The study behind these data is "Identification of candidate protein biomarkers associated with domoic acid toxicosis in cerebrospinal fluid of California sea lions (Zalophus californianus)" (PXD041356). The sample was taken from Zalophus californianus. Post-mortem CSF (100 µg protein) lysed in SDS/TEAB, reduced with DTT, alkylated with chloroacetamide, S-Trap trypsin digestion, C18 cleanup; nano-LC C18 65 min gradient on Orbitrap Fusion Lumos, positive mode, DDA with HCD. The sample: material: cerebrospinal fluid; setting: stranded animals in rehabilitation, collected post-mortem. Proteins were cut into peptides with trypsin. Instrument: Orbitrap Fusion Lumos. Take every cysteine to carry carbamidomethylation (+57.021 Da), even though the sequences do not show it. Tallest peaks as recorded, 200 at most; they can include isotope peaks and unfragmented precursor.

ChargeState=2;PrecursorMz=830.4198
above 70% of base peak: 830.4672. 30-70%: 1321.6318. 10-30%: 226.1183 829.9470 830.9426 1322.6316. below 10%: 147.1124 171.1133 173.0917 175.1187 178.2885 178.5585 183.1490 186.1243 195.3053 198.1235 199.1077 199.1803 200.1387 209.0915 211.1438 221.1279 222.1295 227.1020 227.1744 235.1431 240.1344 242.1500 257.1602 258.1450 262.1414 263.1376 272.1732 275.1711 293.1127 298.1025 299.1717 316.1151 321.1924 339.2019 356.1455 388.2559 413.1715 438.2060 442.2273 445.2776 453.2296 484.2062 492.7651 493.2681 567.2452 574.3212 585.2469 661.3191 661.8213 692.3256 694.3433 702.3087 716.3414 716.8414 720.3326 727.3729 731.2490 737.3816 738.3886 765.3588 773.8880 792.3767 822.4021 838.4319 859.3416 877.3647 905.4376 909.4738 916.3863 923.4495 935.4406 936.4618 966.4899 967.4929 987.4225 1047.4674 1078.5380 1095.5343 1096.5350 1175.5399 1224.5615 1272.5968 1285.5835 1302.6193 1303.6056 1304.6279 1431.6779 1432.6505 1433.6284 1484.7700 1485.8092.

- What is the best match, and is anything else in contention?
    IPQPEEGATYEGIQK: 0.90
  LPQPEEGATYEGIQK: 0.10
The sequence fits with Ile and with Leu.

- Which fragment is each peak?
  [(147.1124, "y1"), (171.1133, "int GI"), (173.0917, "int AT"), (183.1490, "a2"), (198.1235, "int PQ-CO"), (199.1077, "int PE-CO"), (209.0915, "int PE-H2O"), (211.1438, "b2"), (226.1183, "int PQ"), (227.1020, "int PE"), (242.1500, "int IQ"), (257.1602, "y2-H2O"), (258.1450, "y2-NH3"), (275.1711, "y2"), (293.1127, "int YE"), (298.1025, "int EEG-H2O"), (299.1717, "int GIQ"), (316.1151, "int EEG"), (321.1924, "b3-H2O"), (339.2019, "b3"), (356.1455, "int PEE"), (388.2559, "y3"), (445.2776, "y4"), (484.2062, "int QPEE"), (574.3212, "y5"), (661.3191, "y12²⁺"), (661.8213, "y12²⁺ M+1"), (694.3433, "b6"), (716.3414, "y13-H2O²⁺"), (716.8414, "y13-H2O²⁺ M+1"), (737.3816, "y6"), (738.3886, "y6 M+1"), (765.3588, "y14-NH3²⁺"), (822.4021, "b8"), (838.4319, "y7"), (905.4376, "b9-H2O"), (909.4738, "y8"), (923.4495, "b9"), (966.4899, "y9"), (967.4929, "y9 M+1"), (1095.5343, "y10"), (1096.5350, "y10 M+1"), (1303.6056, "y12-H2O"), (1321.6318, "y12"), (1322.6316, "y12 M+1"), (1431.6779, "y13-H2O"), (1432.6505, "y13-NH3")]

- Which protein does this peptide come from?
  10-formyltetrahydrofolate dehydrogenase (ALDH1L2, A0A6J2D3X4), residues 213 to 227; number of other genes with the same peptide: 1.

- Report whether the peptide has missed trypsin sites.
  No, none.